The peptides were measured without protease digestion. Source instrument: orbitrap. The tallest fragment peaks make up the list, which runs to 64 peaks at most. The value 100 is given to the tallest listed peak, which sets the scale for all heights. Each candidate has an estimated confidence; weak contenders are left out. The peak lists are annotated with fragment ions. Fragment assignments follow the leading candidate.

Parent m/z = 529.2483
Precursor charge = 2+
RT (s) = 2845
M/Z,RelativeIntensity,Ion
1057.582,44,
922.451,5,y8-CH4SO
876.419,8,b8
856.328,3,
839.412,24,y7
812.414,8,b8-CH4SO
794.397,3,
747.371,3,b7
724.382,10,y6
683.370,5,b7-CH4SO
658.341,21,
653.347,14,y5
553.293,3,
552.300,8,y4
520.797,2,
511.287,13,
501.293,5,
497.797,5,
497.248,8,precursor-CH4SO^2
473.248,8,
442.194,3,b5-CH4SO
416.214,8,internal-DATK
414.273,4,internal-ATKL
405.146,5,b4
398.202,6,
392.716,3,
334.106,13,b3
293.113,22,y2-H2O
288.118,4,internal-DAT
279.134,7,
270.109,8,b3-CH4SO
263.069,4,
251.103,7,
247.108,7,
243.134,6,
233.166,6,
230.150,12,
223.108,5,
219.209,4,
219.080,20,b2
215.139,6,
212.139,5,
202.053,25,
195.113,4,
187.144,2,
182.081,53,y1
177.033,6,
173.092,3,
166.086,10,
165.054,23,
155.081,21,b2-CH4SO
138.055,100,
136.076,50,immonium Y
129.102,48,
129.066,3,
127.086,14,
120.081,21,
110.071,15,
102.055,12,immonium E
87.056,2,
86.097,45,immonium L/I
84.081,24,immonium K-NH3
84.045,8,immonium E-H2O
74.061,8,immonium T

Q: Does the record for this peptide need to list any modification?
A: Yes: oxidation on M2.

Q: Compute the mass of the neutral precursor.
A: Neutral mass = 2 × (m/z − 1.00728) = 1056.482 Da.

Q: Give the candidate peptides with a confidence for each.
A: AM[+15.9949]DATKLEY
Certainty: high

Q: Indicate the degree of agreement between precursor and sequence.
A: The theoretical m/z is 529.2472, which gives an error of +2.2 ppm.

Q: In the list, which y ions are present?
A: y1, y4, y5, y6 and y7.